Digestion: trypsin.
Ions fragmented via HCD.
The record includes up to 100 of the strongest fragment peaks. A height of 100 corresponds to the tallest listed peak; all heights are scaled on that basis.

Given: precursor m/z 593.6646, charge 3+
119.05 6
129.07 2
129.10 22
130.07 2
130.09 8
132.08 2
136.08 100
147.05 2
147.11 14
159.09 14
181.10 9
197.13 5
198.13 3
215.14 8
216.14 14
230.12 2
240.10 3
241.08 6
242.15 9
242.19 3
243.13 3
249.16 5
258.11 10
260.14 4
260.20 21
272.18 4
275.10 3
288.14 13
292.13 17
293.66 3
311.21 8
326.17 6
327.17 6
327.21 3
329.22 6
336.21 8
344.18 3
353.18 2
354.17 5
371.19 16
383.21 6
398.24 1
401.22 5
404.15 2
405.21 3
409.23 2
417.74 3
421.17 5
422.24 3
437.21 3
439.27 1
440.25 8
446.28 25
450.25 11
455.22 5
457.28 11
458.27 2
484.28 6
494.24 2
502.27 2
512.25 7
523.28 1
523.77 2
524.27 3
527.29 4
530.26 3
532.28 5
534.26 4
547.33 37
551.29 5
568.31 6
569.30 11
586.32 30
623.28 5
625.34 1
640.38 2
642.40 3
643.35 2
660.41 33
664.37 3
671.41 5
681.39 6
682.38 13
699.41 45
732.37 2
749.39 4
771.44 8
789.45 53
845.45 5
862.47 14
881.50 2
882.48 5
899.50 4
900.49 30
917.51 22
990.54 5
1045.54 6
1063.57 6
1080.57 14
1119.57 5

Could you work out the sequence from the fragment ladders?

Precursor: m/z 593.6646; charge: 3+; neutral mass: 1777.972 Da.

y ions read from the C-terminal end; the starting point is water plus a proton (19.018):
y1 147.11: +128.09 = K
y2 260.20: +113.09 = L/I
y3 446.28: +186.08 = W
y4 547.33: +101.05 = T
y5 660.41: +113.08 = L/I
y6 789.45: +129.04 = E
y7 917.51: +128.06 = Q
y8 1080.57: +163.06 = Y
Last y ion to MH+: 698.41 = a stretch that the mass alone does not identify

Starting from a proton (1.007), the b series reads from the N-terminus:
b2 216.14: +215.13 = perhaps K + S (order unknown)
b3 329.22: +113.08 = L/I
b4 457.28: +128.06 = Q
b5 586.32: +129.04 = E
b6 699.41: +113.09 = L/I
b7 862.47: +163.06 = Y
b8 990.54: +128.07 = Q
b9 1119.57: +129.03 = E

What the steps support is [215.13 Da]LQELYQELTWLK; they leave the rest open. Leu and Ile weigh the same, so both are written L.

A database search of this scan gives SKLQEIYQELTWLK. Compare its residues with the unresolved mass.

SK weighs 215.127, for the gap of 215.13.
Peptide mass: 1777.961 Da (calculated).

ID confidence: very high
Marked peaks:
  129.10 y1-H2O
  130.09 y1-NH3
  136.08 Imm-Y
  147.11 y1
  159.09 Imm-W
  197.13 int. LT-H2O
  198.13 b2-H2O
  215.14 int. LT
  216.14 b2
  230.12 int. QE-CO
  240.10 int. QE-H2O
  242.15 int. LQ
  242.19 y2-H2O
  243.13 int. EI
  258.11 int. QE
  260.14 int. TW-CO
  260.20 y2
  288.14 int. TW
  292.13 int. YQ
  293.66 b5(2+)
  311.21 b3-H2O
  326.17 int. ELT-H2O
  329.22 b3
  344.18 int. ELT
  353.18 int. LQE-H2O
  371.19 int. LQE
  383.21 int. LTW-H2O
  401.22 int. LTW
  405.21 int. IYQ
  421.17 int. YQE
  439.27 b4-H2O
  440.25 b4-NH3
  446.28 y3
  450.25 y7-H2O(2+)
  457.28 b4
  484.28 int. LQEI
  530.26 int. ELTW
  532.28 y8-NH3(2+)
  534.26 int. QEIY
  547.33 y4
  551.29 b9-H2O(2+)
  568.31 b5-H2O
  569.30 b5-NH3
  586.32 b5
  642.40 y5-H2O
  660.41 y5
  671.41 a6
  681.39 b6-H2O
  682.38 b6-NH3
  699.41 b6
  771.44 y6-H2O
  789.45 y6
  862.47 b7
  899.50 y7-H2O
  900.49 y7-NH3
  917.51 y7
  990.54 b8
  1080.57 y8
  1119.57 b9